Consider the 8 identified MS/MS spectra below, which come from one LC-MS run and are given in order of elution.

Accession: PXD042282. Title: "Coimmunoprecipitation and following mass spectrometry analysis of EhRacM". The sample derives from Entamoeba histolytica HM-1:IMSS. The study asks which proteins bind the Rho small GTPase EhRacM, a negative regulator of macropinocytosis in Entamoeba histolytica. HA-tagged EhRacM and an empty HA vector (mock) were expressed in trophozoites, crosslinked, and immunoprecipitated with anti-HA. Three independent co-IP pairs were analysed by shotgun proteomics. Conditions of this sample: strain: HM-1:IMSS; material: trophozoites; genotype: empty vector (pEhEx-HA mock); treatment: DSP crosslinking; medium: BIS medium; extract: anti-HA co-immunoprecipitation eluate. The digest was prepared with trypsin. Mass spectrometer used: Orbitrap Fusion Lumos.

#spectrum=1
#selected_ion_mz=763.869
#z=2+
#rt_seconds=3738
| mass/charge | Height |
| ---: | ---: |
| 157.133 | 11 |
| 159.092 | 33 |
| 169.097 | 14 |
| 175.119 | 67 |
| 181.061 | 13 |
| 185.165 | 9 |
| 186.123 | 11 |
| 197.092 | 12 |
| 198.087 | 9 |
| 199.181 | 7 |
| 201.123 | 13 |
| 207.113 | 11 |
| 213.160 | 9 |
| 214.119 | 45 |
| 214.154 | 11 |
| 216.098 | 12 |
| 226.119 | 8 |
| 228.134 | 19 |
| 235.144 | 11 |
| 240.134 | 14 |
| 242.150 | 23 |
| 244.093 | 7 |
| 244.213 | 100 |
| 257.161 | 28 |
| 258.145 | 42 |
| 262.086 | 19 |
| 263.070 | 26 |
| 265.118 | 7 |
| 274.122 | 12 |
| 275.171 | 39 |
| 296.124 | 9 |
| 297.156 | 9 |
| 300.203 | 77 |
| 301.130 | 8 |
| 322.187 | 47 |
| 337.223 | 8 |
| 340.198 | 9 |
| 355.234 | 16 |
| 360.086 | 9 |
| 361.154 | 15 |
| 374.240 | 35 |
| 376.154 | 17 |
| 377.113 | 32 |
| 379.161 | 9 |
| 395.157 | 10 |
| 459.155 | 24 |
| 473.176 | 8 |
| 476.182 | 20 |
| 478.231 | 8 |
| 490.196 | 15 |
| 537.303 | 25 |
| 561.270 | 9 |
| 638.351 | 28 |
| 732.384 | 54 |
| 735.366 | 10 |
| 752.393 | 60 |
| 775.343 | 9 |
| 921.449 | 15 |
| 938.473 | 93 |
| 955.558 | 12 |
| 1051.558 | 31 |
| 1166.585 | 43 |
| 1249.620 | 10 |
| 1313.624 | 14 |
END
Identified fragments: 275.171: y2 +QK; 374.240: y3 +V; 537.303: y4 +Y; 638.351: y5 +T; 752.393: y6 +N; 938.473: y7 +W; 1051.558: y8 +L; 1166.585: y9 +D; 1313.624: y10 +M[+15.9949]; 214.119: b2 +VN; 361.154: b3 +M[+15.9949]; 476.182: b4 +D; 775.343: b6 +LW; 257.161: y2-H2O; 258.145: y2-NH3; 735.366: y6-NH3; 921.449: y7-NH3; 1249.620: y10-CH4SO; 197.092: b2-NH3; 297.156: b3-CH4SO; 459.155: b4-NH3; 186.123: a2; 198.087: NT-H2O internal; 216.098: NT internal; 228.134: VQ internal; 262.086: NM[+15.9949] internal; 263.070: M[+15.9949]D internal; 265.118: TY internal; 301.130: WN internal; 376.154: M[+15.9949]DL internal; 377.113: NM[+15.9949]D internal; 379.161: NTY internal; 478.231: NTYV internal; 490.196: NM[+15.9949]DL internal; 159.092: imm W
Proposed sequence: VNM[+15.9949]DLWNTYVQK
Certainty: 0.99
Elemental formula: C68H103N17O21S
Theoretical neutral mass: 1525.7235 Da

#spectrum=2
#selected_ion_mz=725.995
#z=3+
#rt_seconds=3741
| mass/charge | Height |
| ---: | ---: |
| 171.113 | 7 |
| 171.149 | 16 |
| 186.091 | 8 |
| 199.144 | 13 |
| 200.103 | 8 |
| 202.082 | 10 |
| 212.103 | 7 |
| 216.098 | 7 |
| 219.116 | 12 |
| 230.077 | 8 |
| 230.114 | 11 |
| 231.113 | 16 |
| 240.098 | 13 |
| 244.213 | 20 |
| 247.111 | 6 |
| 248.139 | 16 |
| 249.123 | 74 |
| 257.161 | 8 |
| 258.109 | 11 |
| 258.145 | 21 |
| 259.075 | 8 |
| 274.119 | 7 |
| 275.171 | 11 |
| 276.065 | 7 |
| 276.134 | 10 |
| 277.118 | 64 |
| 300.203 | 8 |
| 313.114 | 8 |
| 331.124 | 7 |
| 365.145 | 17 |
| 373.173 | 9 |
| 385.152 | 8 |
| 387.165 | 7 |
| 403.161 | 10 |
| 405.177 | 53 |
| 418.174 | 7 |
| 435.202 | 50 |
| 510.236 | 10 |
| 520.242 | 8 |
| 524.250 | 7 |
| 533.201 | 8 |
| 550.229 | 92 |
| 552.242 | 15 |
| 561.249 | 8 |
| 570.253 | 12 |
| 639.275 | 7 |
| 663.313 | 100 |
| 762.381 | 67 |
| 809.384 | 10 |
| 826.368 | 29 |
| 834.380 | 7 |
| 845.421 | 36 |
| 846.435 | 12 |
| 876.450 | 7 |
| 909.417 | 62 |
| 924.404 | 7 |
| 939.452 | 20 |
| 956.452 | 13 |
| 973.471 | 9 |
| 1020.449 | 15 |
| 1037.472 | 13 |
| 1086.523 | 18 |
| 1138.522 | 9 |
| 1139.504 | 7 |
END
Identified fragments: 275.171: y2 +QK; 435.202: y3 +C[+57.0215]; 550.229: y4 +D; 663.313: y5 +I; 762.381: y6 +V; 909.417: y7 +M[+15.9949]; 1037.472: y8 +Q; 1138.522: y9 +T; 277.118: b2 +FE; 405.177: b3 +Q; 552.242: b4 +F; 639.275: b5 +S; 809.384: b7 +GL; 924.404: b8 +D; 1139.504: b10 +NT; 257.161: y2-H2O; 258.145: y2-NH3; 418.174: y3-NH3; 533.201: y4-NH3; 845.421: y7-CH4SO; 973.471: y8-CH4SO; 510.236: y8-H2O 2+; 561.249: y9-NH3 2+; 387.165: b3-H2O; 1020.449: b9-H2O; 249.123: a2; 524.250: a4; 171.113: GL internal; 202.082: DN-CO internal; 212.103: TQ-H2O internal; 216.098: NT internal; 219.116: M[+15.9949]V-CO internal; 230.077: DN internal; 230.114: TQ internal; 240.098: EQ-H2O internal; 247.111: M[+15.9949]V internal; 248.139: QF-CO internal; 258.109: EQ internal; 276.065: DC[+57.0215] internal; 276.134: QF internal; 313.114: DNT-H2O internal; 331.124: DNT internal; 373.173: SGLD internal
Proposed sequence: FEQFSGLDNTQM[+15.9949]VIDC[+57.0215]QK
Certainty: 0.99
Elemental formula: C92H142N24O33S2
Theoretical neutral mass: 2174.9613 Da

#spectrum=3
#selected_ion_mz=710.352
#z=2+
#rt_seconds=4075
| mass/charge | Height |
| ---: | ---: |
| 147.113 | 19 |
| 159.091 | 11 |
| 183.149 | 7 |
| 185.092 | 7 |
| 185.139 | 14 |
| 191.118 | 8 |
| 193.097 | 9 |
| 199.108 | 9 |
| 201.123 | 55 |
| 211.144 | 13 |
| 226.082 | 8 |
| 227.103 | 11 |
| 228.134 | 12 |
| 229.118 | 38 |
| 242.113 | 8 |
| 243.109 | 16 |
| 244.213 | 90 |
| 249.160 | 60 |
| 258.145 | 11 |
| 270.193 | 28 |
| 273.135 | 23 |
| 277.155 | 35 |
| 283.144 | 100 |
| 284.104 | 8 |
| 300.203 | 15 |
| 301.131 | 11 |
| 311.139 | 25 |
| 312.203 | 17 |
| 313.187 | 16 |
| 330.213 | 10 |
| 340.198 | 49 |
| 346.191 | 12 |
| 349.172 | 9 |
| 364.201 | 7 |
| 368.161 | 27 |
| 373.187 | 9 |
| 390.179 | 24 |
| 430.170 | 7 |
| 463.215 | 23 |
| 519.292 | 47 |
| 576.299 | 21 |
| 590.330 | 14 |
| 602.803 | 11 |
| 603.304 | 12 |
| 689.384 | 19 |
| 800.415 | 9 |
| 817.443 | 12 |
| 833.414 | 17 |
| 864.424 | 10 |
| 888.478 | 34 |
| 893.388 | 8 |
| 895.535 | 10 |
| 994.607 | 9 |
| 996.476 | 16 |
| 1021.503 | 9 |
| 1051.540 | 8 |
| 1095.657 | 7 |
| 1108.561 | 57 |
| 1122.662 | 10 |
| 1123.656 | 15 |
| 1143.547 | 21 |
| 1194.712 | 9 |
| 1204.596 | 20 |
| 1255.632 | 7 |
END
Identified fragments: 147.113: y1 +K; 519.292: y4 +PFQ; 590.330: y5 +A; 833.414: y7 +NE; 996.476: y8 +Y; 1143.547: y9 +F; 277.155: b2 +YL; 258.145: y2-NH3; 249.160: a2
Proposed sequence: YLFYNEAPFQK
Certainty: 0.95
Elemental formula: C70H94N14O18
Theoretical neutral mass: 1418.6871 Da
Further peaks fit a co-eluting peptide: YFGYAQLLNSDK, 2+, precursor 709.85. Ions: 311.139: b2; 349.172: y3; 368.161: b3; 463.215: y4; 576.299: y5; 689.384: y6; 817.443: y7; 888.478: y8; 1051.540: y9; 1108.561: y10; 1255.632: y11

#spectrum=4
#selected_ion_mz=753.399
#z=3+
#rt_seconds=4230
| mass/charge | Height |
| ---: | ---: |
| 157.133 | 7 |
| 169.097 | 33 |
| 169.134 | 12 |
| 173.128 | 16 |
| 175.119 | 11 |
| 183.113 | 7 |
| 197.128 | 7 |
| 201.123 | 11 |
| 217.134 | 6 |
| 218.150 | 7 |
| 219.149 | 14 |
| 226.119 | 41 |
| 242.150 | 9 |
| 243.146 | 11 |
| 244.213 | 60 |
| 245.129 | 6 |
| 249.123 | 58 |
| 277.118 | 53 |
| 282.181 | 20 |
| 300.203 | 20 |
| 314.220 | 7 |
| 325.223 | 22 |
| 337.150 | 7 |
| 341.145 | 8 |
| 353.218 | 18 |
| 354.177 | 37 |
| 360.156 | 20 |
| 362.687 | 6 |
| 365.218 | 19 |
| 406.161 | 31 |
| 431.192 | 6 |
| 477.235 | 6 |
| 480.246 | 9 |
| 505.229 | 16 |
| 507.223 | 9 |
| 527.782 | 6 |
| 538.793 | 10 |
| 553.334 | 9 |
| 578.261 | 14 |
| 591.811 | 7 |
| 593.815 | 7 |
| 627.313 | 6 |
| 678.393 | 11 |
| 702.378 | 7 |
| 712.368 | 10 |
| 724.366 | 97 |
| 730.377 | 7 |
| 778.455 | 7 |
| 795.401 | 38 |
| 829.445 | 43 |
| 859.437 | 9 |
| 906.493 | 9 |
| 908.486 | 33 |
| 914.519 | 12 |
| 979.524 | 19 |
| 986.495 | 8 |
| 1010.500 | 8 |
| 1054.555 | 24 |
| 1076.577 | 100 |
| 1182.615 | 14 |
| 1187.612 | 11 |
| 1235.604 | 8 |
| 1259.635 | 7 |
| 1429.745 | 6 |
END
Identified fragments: 218.150: y2 +AK; 365.218: y3 +F; 183.113: y3 2+; 480.246: y4 +D; 627.313: y5 +F; 724.366: y6 +P; 362.687: y6 2+; 795.401: y7 +A; 908.486: y8 +L; 979.524: y9 +A; 1076.577: y10 +P; 538.793: y10 2+; 1429.745: y13 +PQQ; 277.118: b2 +FE; 406.161: b3 +E; 505.229: b4 +V; 730.377: b6 +KP; 829.445: b7 +V; 1054.555: b9 +PQ; 527.782: b9 2+; 1182.615: b10 +Q; 591.811: b10 2+; 201.123: y2-NH3; 354.177: y6-NH3 2+; 1187.612: y11-NH3; 593.815: y11-H2O 2+; 712.368: b6-H2O; 249.123: a2; 477.235: a4; 702.378: a6; 169.097: PA internal; 169.134: PV-CO internal; 197.128: PV internal; 217.134: PF-CO internal; 226.119: PQ internal; 245.129: PF internal; 282.181: PAL internal; 325.223: VKP internal; 353.218: PALA internal; 360.156: PFD internal; 431.192: APFD internal; 507.223: PFDF internal; 578.261: PFDFA internal
Proposed sequence: FEEVKPVPQQPALAPFDFAK
Certainty: 0.99
Elemental formula: C108H160N24O29
Theoretical neutral mass: 2257.1783 Da

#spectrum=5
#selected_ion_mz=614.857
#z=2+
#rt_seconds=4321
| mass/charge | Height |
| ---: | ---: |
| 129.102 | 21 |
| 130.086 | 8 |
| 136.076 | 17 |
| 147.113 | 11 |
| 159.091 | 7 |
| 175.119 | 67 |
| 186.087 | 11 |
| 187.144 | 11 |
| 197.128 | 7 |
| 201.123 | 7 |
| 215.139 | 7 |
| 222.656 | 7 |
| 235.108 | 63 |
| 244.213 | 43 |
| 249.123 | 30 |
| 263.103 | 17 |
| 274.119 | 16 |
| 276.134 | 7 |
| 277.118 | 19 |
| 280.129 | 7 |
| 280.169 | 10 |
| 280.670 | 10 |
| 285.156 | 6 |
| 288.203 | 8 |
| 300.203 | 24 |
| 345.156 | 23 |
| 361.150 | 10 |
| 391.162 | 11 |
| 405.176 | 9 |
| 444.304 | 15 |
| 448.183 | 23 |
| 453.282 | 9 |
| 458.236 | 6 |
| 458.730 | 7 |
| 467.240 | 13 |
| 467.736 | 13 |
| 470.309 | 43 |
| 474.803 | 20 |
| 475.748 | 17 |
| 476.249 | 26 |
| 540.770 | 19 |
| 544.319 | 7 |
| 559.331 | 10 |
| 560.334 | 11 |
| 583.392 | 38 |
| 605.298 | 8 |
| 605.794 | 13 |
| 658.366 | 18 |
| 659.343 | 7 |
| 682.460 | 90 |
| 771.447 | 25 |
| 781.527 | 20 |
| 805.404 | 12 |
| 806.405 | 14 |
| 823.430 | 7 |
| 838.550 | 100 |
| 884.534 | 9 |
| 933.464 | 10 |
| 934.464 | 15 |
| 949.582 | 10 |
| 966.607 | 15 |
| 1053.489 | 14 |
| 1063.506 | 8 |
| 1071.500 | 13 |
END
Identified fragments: 175.119: y1 +R; 470.309: y4 +PVV; 583.392: y5 +L; 682.460: y6 +V; 781.527: y7 +V; 838.550: y8 +G; 966.607: y9 +Q; 263.103: b2 +DF; 391.162: b3 +Q; 448.183: b4 +G; 453.282: y4-NH3; 949.582: y9-NH3; 235.108: a2; 186.087: QG internal; 197.128: PV internal; 276.134: FQ internal; 285.156: QGV internal
Proposed sequence: DFQGVVLPVVR
Certainty: 0.99
Elemental formula: C57H93N15O15
Theoretical neutral mass: 1227.6976 Da

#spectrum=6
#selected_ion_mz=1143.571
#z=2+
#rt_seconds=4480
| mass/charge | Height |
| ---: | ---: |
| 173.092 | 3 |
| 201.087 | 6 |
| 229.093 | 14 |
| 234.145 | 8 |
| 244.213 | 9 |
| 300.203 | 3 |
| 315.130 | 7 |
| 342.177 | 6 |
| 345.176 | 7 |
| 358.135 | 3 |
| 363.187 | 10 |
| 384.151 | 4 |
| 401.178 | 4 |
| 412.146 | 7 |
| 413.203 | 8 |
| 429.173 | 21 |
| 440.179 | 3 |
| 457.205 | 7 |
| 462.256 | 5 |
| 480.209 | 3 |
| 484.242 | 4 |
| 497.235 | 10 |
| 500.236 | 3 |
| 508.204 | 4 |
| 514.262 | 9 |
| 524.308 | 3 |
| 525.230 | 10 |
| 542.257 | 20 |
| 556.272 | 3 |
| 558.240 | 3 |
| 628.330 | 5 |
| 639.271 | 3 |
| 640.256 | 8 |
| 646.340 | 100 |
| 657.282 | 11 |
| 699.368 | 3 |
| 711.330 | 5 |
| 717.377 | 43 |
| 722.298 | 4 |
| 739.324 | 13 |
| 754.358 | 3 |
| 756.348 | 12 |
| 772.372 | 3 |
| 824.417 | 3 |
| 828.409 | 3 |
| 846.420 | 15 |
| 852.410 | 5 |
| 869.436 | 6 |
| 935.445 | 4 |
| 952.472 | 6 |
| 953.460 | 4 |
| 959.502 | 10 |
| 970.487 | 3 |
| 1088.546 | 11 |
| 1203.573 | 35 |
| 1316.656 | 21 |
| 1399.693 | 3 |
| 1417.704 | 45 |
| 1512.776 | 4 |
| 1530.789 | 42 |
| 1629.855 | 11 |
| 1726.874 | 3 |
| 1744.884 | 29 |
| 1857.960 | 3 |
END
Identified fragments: 234.145: y2 +SK; 363.187: y3 +E; 462.256: y4 +V; 646.340: y6 +PS; 717.377: y7 +A; 846.420: y8 +E; 959.502: y9 +L; 1088.546: y10 +E; 1203.573: y11 +D; 1316.656: y12 +I; 1417.704: y13 +T; 1530.789: y14 +L; 1629.855: y15 +V; 1744.884: y16 +D; 1857.960: y17 +I; 201.087: b2 +AE; 315.130: b3 +N; 429.173: b4 +N; 542.257: b5 +I; 657.282: b6 +D; 756.348: b7 +V; 869.436: b8 +L; 970.487: b9 +T; 345.176: y3-H2O; 628.330: y6-H2O; 699.368: y7-H2O; 828.409: y8-H2O; 1399.693: y13-H2O; 1512.776: y14-H2O; 1726.874: y16-H2O; 412.146: b4-NH3; 525.230: b5-NH3; 639.271: b6-H2O; 640.256: b6-NH3; 739.324: b7-NH3; 852.410: b8-NH3; 952.472: b9-H2O; 953.460: b9-NH3; 173.092: a2; 401.178: a4; 514.262: a5; 229.093: NN internal; 342.177: NNI internal; 358.135: ENN internal; 413.203: PSVE internal; 457.205: NNID internal; 500.236: PSVES internal
Proposed sequence: AENNIDVLTIDELEAPSVESK
Certainty: 0.99
Elemental formula: C97H160N24O39
Theoretical neutral mass: 2285.1275 Da

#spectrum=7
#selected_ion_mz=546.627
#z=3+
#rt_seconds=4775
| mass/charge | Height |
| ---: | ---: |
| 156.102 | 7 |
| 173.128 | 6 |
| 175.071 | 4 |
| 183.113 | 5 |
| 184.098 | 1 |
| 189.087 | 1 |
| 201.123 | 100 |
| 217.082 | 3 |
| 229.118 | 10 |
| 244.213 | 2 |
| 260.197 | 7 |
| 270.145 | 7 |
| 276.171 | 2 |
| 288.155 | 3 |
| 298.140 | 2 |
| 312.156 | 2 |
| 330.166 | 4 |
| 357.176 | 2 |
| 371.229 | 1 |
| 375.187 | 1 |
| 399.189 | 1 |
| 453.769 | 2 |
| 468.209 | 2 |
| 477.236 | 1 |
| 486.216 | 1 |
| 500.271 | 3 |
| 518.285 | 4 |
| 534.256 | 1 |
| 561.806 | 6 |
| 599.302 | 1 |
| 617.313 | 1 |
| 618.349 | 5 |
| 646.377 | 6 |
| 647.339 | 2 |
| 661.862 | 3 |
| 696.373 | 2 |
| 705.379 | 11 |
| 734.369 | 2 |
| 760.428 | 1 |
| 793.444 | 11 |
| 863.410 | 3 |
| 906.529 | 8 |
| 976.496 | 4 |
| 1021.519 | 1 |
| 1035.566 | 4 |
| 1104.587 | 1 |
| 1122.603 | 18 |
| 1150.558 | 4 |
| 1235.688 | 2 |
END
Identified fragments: 260.197: y2 +IK; 518.285: y4 +EE; 646.377: y5 +K; 793.444: y6 +F; 906.529: y7 +L; 453.769: y7 2+; 1035.566: y8 +E; 1122.603: y9 +S; 561.806: y9 2+; 1235.688: y10 +I; 618.349: y10 2+; 661.862: y11 2+ +S; 705.379: y12 2+ +S; 229.118: b2 +DI; 371.229: y3-H2O; 500.271: y4-H2O; 1104.587: y9-H2O; 696.373: y12-H2O 2+; 298.140: b3-H2O; 201.123: a2; 288.155: a3; 175.071: SS internal; 189.087: SE-CO internal; 217.082: SE internal; 276.171: FK internal; 312.156: ISE-H2O internal; 330.166: ISE internal; 375.187: SSIS internal; 477.236: SELF internal; 534.256: FKEE internal
Proposed sequence: DISSISELFKEEIK
Certainty: 0.99
Elemental formula: C73H120N16O26
Theoretical neutral mass: 1636.8560 Da

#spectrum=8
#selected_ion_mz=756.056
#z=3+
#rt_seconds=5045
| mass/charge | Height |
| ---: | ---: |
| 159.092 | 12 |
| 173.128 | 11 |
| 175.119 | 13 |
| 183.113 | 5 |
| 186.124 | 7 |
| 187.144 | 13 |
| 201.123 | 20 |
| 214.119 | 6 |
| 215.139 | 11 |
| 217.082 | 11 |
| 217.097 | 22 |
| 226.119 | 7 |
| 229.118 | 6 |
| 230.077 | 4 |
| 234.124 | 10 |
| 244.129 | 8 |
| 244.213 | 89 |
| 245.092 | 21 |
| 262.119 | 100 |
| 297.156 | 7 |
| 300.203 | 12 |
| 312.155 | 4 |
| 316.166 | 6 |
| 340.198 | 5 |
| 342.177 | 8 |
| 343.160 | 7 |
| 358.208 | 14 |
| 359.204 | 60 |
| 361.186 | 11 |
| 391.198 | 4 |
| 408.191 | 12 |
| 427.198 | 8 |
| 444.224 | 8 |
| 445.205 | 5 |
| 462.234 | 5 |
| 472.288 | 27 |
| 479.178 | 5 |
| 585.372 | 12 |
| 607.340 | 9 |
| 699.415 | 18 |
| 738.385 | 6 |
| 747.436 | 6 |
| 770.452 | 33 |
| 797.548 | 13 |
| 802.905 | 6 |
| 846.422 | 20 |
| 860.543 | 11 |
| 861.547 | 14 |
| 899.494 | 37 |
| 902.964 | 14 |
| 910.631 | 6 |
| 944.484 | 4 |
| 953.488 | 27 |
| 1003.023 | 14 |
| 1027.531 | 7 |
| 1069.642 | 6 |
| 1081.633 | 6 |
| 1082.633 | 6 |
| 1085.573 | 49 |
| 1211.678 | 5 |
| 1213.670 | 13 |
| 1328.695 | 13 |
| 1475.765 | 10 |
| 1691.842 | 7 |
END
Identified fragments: 175.119: y1 +R; 359.204: y3 +PS; 472.288: y4 +L; 585.372: y5 +L; 699.415: y6 +N; 770.452: y7 +A; 899.494: y8 +E; 1085.573: y9 +W; 1213.670: y10 +K; 607.340: y10 2+; 1328.695: y11 +D; 1475.765: y12 +F; 738.385: y12 2+; 802.905: y13 2+ +E; 1691.842: y14 +S; 846.422: y14 2+; 902.964: y15 2+ +L; 953.488: y16 2+ +T; 262.119: b2 +FN; 361.186: b3 +V; 462.234: b4 +T; 342.177: y3-NH3; 944.484: y16-H2O 2+; 245.092: b2-NH3; 444.224: b4-H2O; 445.205: b4-NH3; 234.124: a2; 173.128: VT-CO internal; 183.113: VT-H2O internal; 186.124: NV-CO internal; 187.144: TL-CO internal; 201.123: VT internal; 214.119: NV internal; 215.139: TL internal; 217.082: SE internal; 244.129: DK internal; 391.198: FDK internal; 479.178: SEFD internal; 159.092: imm W
Proposed sequence: FNVTLSEFDKWEANLLPSR
Certainty: 0.99
Elemental formula: C104H156N26O31
Theoretical neutral mass: 2265.1430 Da